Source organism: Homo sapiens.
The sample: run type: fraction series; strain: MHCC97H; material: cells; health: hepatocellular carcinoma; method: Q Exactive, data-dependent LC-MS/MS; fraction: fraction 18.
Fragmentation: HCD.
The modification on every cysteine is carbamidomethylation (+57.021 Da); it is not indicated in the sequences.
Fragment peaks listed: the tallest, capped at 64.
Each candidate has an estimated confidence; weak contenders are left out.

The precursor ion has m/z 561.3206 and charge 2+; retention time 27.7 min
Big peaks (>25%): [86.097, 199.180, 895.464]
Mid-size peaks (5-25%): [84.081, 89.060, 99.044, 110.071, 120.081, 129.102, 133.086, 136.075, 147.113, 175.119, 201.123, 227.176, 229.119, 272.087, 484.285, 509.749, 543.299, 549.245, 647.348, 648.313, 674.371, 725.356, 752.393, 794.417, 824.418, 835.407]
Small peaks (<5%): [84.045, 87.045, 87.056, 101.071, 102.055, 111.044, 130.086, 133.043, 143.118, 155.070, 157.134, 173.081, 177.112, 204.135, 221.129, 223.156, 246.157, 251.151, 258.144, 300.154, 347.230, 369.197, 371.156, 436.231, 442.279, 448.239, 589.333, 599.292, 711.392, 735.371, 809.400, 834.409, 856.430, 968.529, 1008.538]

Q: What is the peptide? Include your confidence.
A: LLTFYHVTK, almost certain

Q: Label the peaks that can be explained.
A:
| m/z | ion |
|---|---|
| 84.081 | immonium K-NH3 |
| 86.097 | immonium L/I |
| 110.071 | immonium H |
| 120.081 | immonium F |
| 129.102 | y1-H2O |
| 130.086 | y1-NH3 |
| 136.075 | immonium Y |
| 147.113 | y1 |
| 199.180 | a2 |
| 201.123 | int VT |
| 227.176 | b2 |
| 347.230 | y3 |
| 448.239 | y7²⁺ |
| 484.285 | y4 |
| 549.245 | int TFYH |
| 647.348 | y5 |
| 794.417 | y6 |
| 895.464 | y7 |
| 1008.538 | y8 |

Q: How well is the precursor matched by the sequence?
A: From the calculated m/z, 561.3213, an error of -1.3 ppm follows.

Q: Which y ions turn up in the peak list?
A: y1, y3, y4, y5, y6, y7 and y8.

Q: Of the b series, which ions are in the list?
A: b2.